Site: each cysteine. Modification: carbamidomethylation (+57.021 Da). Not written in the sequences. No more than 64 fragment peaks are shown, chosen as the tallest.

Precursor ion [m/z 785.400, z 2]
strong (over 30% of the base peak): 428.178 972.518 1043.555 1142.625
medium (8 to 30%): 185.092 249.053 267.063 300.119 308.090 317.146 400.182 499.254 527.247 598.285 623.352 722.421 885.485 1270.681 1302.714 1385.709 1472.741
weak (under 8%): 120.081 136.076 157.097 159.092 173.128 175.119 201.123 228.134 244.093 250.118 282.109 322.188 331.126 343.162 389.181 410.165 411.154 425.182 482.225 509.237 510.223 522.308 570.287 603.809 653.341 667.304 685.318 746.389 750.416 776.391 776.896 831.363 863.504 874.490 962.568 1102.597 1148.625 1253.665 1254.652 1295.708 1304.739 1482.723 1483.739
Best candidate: PSDQVASYVTSLFR - confident, 99%
Modified residues: none
Chemical formula: C70H108N18O23
Theoretical neutral mass: 1568.7835 Da
Neutral mass: 1568.785 Da
Cleavage: one end was not made by the enzyme
Stretches of unproven order: S11-L12
Assignments: 175.119 y1 | 322.188 y2 | 522.308 y4 | 623.352 y5 | 722.421 y6 | 885.485 y7 | 972.518 y8 | 1043.555 y9 | 1142.625 y10 | 1270.681 y11 | 1385.709 y12 | 1472.741 y13 | 185.092 b2 | 300.119 b3 | 428.178 b4 | 527.247 b5 | 598.285 b6 | 685.318 b7 | 1253.665 y11-NH3 | 282.109 b3-H2O | 410.165 b4-H2O | 411.154 b4-NH3 | 509.237 b5-H2O | 510.223 b5-NH3 | 667.304 b7-H2O | 157.097 a2 | 400.182 a4 | 499.254 a5 | 570.287 a6 | 776.391 precursor-H2O^2+ | 173.128 VT-CO internal | 201.123 VT internal | 228.134 QV internal | 244.093 DQ internal | 331.126 SDQ internal | 343.162 DQV internal | 120.081 F immonium | 136.076 Y immonium | 776.896 precursor-H2O^2+ isotope

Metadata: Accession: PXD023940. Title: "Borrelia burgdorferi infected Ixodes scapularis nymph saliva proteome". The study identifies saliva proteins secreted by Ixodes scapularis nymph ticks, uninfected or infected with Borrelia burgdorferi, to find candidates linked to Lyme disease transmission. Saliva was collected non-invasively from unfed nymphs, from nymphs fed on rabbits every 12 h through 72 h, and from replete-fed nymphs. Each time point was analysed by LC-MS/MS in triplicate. Experimental condition: organism: Ixodes scapularis; material: saliva. Enzymatic digestion was performed using trypsin. What were the spectra measured on? Q Exactive.